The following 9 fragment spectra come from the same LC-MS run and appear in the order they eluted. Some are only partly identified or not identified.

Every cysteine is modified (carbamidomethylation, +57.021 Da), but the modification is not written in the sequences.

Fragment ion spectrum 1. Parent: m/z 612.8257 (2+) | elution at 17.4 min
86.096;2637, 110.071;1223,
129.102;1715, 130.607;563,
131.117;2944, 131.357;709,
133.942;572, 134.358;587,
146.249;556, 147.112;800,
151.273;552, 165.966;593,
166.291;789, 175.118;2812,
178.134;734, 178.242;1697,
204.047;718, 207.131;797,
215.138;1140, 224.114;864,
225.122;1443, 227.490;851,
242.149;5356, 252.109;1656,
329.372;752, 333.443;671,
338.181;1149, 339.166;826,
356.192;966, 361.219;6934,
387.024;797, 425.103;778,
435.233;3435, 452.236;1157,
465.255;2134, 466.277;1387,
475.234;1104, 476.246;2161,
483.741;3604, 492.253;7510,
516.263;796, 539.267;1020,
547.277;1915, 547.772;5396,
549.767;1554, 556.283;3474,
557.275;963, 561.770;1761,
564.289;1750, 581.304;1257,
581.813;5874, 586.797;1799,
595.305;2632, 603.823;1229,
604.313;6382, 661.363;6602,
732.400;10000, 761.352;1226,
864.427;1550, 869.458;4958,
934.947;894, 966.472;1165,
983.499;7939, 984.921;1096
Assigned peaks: 175.118 (y(1)) | 361.219 (y(3)) | 476.246 (y(4)) | 661.363 (y(6)) | 732.400 (y(7)) | 869.458 (y(8)) | 435.233 (y(8)^2) | 983.499 (y(9)) | 492.253 (y(9)^2) | 556.283 (y(10)^2) | 242.149 (b(2)) | 356.192 (b(3)) | 564.289 (b(5)) | 864.427 (b(8)) | 966.472 (y(9)-NH3) | 483.741 (y(9)-NH3^2) | 547.277 (y(10)-H2O^2) | 547.772 (y(10)-NH3^2) | 225.122 (b(2)-NH3) | 338.181 (b(3)-H2O) | 339.166 (b(3)-NH3) | 603.823 (p-H2O^2) | 604.313 (p-NH3^2) | 224.114 (internal NH-CO) | 252.109 (internal NH) | 86.096 (immonium L/I) | 110.071 (immonium H)
Ranked matches:
1. LQNHAGKDSVR | 0.99
Backbone bonds with an ion: 8 of 10 | Neutral mass: 1223.637 Da

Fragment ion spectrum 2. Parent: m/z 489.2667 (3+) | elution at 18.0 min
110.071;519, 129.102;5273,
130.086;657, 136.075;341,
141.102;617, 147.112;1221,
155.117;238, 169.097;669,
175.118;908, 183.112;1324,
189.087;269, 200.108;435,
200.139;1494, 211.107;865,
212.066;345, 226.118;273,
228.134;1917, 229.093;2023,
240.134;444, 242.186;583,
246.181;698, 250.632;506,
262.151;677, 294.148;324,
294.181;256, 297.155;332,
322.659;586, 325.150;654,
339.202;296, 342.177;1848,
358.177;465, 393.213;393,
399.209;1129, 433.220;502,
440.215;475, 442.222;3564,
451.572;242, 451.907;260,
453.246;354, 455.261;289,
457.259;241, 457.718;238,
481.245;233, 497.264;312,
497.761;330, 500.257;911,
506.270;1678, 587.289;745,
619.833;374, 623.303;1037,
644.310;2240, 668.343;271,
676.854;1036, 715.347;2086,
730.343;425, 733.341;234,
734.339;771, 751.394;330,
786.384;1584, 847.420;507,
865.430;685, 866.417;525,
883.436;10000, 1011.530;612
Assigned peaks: 175.118 (y(1)) | 262.151 (y(2)) | 399.209 (y(3)) | 200.108 (y(3)^2) | 500.257 (y(4)) | 250.632 (y(4)^2) | 587.289 (y(5)) | 294.148 (y(5)^2) | 644.310 (y(6)) | 322.659 (y(6)^2) | 715.347 (y(7)) | 358.177 (y(7)^2) | 786.384 (y(8)) | 883.436 (y(9)) | 442.222 (y(9)^2) | 1011.530 (y(10)) | 506.270 (y(10)^2) | 619.833 (y(12)^2) | 676.854 (y(13)^2) | 451.572 (y(13)^3) | 228.134 (b(2)) | 342.177 (b(3)) | 455.261 (b(4)) | 865.430 (y(9)-H2O) | 866.417 (y(9)-NH3) | 433.220 (y(9)-H2O^2) | 497.264 (y(10)-H2O^2) | 497.761 (y(10)-NH3^2) | 668.343 (y(13)-NH3^2) | 211.107 (b(2)-NH3) | 325.150 (b(3)-NH3) | 200.139 (a(2)) | 141.102 (internal PA-CO) | 169.097 (internal PA) | 189.087 (internal ST) | 229.093 (internal NN) | 240.134 (internal PAA) | 242.186 (internal LK) | 297.155 (internal PAAG) | 110.071 (immonium H) | 451.907 (y(13)^3 13C)
Ranked matches:
1. LNNLKPAAGSTHSR | 0.99
Backbone bonds with an ion: 13 of 13 | Neutral mass: 1464.778 Da

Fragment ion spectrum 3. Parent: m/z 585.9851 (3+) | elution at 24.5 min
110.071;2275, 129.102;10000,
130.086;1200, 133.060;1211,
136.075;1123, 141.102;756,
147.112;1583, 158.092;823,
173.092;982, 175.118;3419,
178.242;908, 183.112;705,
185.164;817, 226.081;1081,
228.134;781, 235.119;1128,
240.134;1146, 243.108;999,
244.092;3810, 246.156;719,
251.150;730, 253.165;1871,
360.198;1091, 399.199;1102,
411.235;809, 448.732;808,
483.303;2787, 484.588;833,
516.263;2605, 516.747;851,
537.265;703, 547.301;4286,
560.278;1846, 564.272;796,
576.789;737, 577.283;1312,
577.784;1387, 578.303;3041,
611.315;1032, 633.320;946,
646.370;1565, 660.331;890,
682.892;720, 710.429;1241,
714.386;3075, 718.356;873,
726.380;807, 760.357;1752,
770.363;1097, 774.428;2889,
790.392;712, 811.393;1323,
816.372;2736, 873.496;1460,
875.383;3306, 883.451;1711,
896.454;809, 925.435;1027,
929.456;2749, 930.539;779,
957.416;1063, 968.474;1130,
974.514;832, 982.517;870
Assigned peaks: 175.118 (y(1)) | 547.301 (y(4)) | 646.370 (y(5)) | 774.428 (y(6)) | 873.496 (y(7)) | 714.386 (y(13)^2) | 770.363 (b(8)) | 883.451 (b(9)) | 982.517 (b(10)) | 158.092 (y(1)-NH3) | 483.303 (y(4)-CH4SO) | 710.429 (y(6)-CH4SO) | 240.134 (b(5)-H2O^2) | 173.092 (a(2)) | 244.092 (internal ADG)
Ranked matches:
1. AEKPADGTLVQVPM(ox)KR | 0.90
Backbone bonds with an ion: 7 of 15 | Neutral mass: 1754.933 Da

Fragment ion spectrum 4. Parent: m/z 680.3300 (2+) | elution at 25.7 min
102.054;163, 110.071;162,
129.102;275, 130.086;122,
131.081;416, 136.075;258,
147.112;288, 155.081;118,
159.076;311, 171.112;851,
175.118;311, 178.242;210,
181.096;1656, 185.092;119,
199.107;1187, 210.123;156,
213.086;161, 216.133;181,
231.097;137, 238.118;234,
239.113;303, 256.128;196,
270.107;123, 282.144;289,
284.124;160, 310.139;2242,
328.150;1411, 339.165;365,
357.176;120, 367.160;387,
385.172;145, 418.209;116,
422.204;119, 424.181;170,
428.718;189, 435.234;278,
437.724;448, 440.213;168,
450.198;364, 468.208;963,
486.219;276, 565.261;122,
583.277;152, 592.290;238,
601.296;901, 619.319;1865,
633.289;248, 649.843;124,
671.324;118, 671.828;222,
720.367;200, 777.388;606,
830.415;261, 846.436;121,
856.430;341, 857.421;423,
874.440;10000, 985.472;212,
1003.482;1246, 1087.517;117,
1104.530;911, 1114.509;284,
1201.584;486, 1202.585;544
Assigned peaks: 175.118 (y(1)) | 435.234 (y(3)) | 619.319 (y(5)) | 720.367 (y(6)) | 777.388 (y(7)) | 874.440 (y(8)) | 437.724 (y(8)^2) | 1003.482 (y(9)) | 1104.530 (y(10)) | 1201.584 (y(11)) | 601.296 (y(11)^2) | 159.076 (b(2)) | 256.128 (b(3)) | 357.176 (b(4)) | 486.219 (b(5)) | 583.277 (b(6)) | 418.209 (y(3)-NH3) | 856.430 (y(8)-H2O) | 857.421 (y(8)-NH3) | 428.718 (y(8)-H2O^2) | 985.472 (y(9)-H2O) | 592.290 (y(11)-H2O^2) | 238.118 (b(3)-H2O) | 339.165 (b(4)-H2O) | 468.208 (b(5)-H2O) | 565.261 (b(6)-H2O) | 131.081 (a(2)) | 671.324 (p-H2O^2) | 155.081 (internal PG) | 171.112 (internal TP-CO) | 181.096 (internal TP-H2O) | 185.092 (internal PS) | 199.107 (internal TP) | 213.086 (internal TE-H2O) | 231.097 (internal TE) | 282.144 (internal PSP) | 284.124 (internal EPG) | 310.139 (internal PTE-H2O) | 328.150 (internal PTE) | 385.172 (internal TEPG) | 440.213 (internal PGTPS) | 102.054 (immonium E) | 136.075 (immonium Y) | 1202.585 (y(11) 13C)
Ranked matches:
1. GTPTEPGTPSPYR | 0.99
Backbone bonds with an ion: 9 of 12 | Neutral mass: 1358.645 Da

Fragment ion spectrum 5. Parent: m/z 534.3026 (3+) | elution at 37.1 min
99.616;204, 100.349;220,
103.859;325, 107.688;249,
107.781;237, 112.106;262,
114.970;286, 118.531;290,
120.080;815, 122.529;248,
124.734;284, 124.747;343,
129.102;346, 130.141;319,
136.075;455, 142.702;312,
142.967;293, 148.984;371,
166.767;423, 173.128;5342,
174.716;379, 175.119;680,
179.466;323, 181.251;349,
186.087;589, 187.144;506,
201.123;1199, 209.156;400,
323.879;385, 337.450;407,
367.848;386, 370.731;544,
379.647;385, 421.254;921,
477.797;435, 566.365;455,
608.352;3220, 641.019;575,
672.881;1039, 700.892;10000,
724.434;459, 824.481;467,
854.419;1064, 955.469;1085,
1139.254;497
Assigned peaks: 175.119 (y(1)) | 370.731 (y(7)^2) | 421.254 (y(8)^2) | 477.797 (y(9)^2) | 608.352 (y(11)^2) | 700.892 (y(13)^2) | 201.123 (b(2)) | 824.481 (y(8)-NH3) | 173.128 (a(2)) | 186.087 (internal GQ) | 120.080 (immonium F)
Ranked matches:
1. SIGQFNLTGIAPARR | 0.90
Backbone bonds with an ion: 6 of 14 | Neutral mass: 1599.886 Da

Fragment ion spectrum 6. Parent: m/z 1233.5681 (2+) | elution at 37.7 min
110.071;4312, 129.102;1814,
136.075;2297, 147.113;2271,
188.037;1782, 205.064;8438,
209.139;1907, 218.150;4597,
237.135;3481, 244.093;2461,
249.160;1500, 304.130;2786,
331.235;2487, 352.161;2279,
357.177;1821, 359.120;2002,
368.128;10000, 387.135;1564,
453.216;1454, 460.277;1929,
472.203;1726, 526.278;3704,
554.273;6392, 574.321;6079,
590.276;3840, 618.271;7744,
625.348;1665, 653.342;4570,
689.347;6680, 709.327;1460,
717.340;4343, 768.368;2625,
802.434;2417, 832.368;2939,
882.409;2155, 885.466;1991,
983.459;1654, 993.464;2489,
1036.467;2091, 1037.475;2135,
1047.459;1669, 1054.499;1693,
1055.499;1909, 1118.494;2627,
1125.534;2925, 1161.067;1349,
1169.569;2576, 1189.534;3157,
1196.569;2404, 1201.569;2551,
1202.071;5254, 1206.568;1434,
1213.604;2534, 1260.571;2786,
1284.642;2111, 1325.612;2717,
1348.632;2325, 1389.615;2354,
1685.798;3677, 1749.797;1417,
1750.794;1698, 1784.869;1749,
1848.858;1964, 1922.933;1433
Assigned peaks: 147.113 (y(1)) | 218.150 (y(2)) | 331.235 (y(3)) | 460.277 (y(4)) | 574.321 (y(5)) | 689.347 (y(6)) | 802.434 (y(7)) | 1206.568 (y(10)) | 1348.632 (y(12)) | 1749.797 (y(16)) | 1848.858 (y(17)) | 993.464 (y(18)^2) | 205.064 (b(2)) | 368.128 (b(3)) | 618.271 (b(5)) | 717.340 (b(6)) | 832.368 (b(7)) | 1047.459 (b(9)) | 1118.494 (b(10)) | 1189.534 (b(11)) | 1260.571 (b(12)) | 1389.615 (b(13)) | 129.102 (y(1)-H2O) | 885.466 (y(8)-CH4SO) | 1213.604 (y(11)-CH4SO) | 1284.642 (y(12)-CH4SO) | 1685.798 (y(16)-CH4SO) | 1784.869 (y(17)-CH4SO) | 304.130 (b(3)-CH4SO) | 554.273 (b(5)-CH4SO) | 653.342 (b(6)-CH4SO) | 768.368 (b(7)-CH4SO) | 882.409 (b(8)-CH4SO) | 983.459 (b(9)-CH4SO) | 1054.499 (b(10)-CH4SO) | 1125.534 (b(11)-CH4SO) | 1196.569 (b(12)-CH4SO) | 1325.612 (b(13)-CH4SO) | 590.276 (a(5)) | 1201.569 (p-CH4SO^2) | 209.139 (internal HV-CO) | 237.135 (internal HV) | 244.093 (internal NE) | 352.161 (internal HVD) | 357.177 (internal NEI) | 359.120 (internal DNE) | 472.203 (internal LDNE) | 110.071 (immonium H) | 136.075 (immonium Y) | 1055.499 (b(10)-CH4SO 13C) | 1202.071 (p-CH4SO^2 13C) | 1750.794 (y(16) 13C)
Ranked matches:
1. GM(ox)YIHVDNTAAAEQM(ox)LDNEIAK | 0.99
Backbone bonds with an ion: 18 of 21 | Neutral mass: 2465.122 Da

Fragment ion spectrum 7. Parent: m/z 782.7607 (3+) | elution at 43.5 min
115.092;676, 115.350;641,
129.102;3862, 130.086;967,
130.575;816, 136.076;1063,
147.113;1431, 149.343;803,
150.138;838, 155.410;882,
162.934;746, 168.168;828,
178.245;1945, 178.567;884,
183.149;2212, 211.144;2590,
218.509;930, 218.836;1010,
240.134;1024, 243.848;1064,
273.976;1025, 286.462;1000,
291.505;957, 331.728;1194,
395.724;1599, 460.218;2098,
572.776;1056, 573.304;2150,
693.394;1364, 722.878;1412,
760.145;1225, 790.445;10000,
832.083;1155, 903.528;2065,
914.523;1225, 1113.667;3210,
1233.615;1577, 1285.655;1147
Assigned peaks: 147.113 (y(1)) | 693.394 (y(6)) | 790.445 (y(7)) | 395.724 (y(7)^2) | 903.528 (y(8)) | 1113.667 (y(10)) | 1233.615 (b(12)) | 129.102 (y(1)-H2O) | 130.086 (y(1)-NH3) | 460.218 (internal PSFQ) | 573.304 (internal PSFQI)
Ranked matches:
1. DGIKEFKGEASAPIIPSFQIAK | 0.60
Neutral mass: 2345.260 Da

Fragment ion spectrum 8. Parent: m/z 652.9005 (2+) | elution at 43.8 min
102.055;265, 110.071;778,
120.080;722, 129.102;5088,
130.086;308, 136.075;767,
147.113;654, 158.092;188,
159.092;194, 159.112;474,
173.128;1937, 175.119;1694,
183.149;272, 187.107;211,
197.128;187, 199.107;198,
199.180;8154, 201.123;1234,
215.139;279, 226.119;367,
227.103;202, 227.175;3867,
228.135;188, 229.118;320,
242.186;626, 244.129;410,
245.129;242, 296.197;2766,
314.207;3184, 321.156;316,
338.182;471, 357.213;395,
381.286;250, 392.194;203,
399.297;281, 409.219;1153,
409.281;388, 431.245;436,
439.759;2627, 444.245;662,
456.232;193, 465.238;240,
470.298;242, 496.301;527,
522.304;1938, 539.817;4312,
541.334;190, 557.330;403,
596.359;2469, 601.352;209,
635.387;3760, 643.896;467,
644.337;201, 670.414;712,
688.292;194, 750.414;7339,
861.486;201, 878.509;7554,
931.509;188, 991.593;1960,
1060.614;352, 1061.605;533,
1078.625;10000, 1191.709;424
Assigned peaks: 175.119 (y(1)) | 338.182 (y(2)) | 409.219 (y(3)) | 522.304 (y(4)) | 635.387 (y(5)) | 750.414 (y(6)) | 878.509 (y(7)) | 439.759 (y(7)^2) | 991.593 (y(8)) | 496.301 (y(8)^2) | 1078.625 (y(9)) | 539.817 (y(9)^2) | 1191.709 (y(10)) | 596.359 (y(10)^2) | 227.175 (b(2)) | 314.207 (b(3)) | 670.414 (b(6)) | 158.092 (y(1)-NH3) | 321.156 (y(2)-NH3) | 392.194 (y(3)-NH3) | 861.486 (y(7)-NH3) | 431.245 (y(7)-NH3^2) | 1060.614 (y(9)-H2O) | 1061.605 (y(9)-NH3) | 296.197 (b(3)-H2O) | 409.281 (b(4)-H2O) | 557.330 (b(10)-NH3^2) | 199.180 (a(2)) | 643.896 (p-H2O^2) | 173.128 (internal IS-CO) | 201.123 (internal IS) | 229.118 (internal DI) | 242.186 (internal IK) | 244.129 (internal KD) | 357.213 (internal IKD) | 444.245 (internal SIKD) | 470.298 (internal IKDI) | 136.075 (immonium Y)
Ranked matches:
1. IISIKDIIAYR | 0.99
Backbone bonds with an ion: 10 of 10 | Neutral mass: 1303.786 Da

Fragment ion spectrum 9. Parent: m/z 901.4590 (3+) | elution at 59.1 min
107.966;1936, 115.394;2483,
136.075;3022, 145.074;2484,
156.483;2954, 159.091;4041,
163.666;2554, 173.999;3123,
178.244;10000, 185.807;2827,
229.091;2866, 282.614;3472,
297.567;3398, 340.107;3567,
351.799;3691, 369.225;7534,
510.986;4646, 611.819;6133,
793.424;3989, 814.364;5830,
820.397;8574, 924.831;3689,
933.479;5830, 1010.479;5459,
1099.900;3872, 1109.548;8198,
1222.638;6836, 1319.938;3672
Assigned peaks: 820.397 (y(8)) | 933.479 (y(9)) | 814.364 (b(7)) | 1010.479 (b(9)) | 1109.548 (b(10)) | 1222.638 (b(11)) | 611.819 (b(11)^2) | 159.091 (immonium W)
Ranked matches:
1. MALEHMTPVVLLTDAFIANGSSAWK | 0.90
Backbone bonds with an ion: 6 of 24 | Neutral mass: 2701.355 Da

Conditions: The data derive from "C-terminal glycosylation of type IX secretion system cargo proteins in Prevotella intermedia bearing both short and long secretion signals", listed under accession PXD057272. Derived from Prevotella intermedia ATCC 25611 = DSM 20706. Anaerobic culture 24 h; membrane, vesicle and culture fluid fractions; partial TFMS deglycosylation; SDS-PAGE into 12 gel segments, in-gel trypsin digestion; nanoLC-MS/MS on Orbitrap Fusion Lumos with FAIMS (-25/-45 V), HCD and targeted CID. Conditions of this sample: strain: ATCC 25611; medium: brain-heart infusion and tryptic soy broth with hemin, vitamin K and cysteine; time: 24 h growth. Protease for the digest: trypsin. MS used: Orbitrap Fusion Lumos.